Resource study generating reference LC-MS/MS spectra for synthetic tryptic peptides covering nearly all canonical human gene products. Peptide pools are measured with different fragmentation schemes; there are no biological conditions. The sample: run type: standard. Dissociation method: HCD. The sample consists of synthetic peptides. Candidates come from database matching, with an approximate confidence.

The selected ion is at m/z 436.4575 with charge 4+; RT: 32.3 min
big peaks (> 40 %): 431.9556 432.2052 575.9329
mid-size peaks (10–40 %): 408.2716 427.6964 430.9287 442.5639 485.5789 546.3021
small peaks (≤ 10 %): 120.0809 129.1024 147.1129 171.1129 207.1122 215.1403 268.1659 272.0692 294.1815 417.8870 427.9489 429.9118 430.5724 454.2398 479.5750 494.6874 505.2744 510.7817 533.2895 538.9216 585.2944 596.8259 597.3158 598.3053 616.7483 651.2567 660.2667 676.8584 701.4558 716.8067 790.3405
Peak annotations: {"431.96": "precursor-H2O 4+", "432.21": "precursor-NH3 4+", "442.56": "y10 3+", "485.58": "y11 3+", "538.92": "y12 3+", "120.08": "imm. F", "294.18": "y2", "129.10": "y1-H2O", "660.27": "b10-NH3 2+", "272.07": "b2-NH3", "147.11": "y1", "616.75": "b9-NH3 2+", "585.29": "y9 2+", "716.81": "b11-NH3 2+", "494.69": "b7-NH3 2+", "790.34": "b12-NH3 2+", "505.27": "y8 2+"}
Matches:
- QC(+57.02)ERC(+57.02)DRPFSIFK 0.99
PTMs: carbamidomethylation on C2 and carbamidomethylation on C5 | Precursor error: -1.1 ppm | Matched intensity: 60% | Order not fixed by the main ion series: D6-I11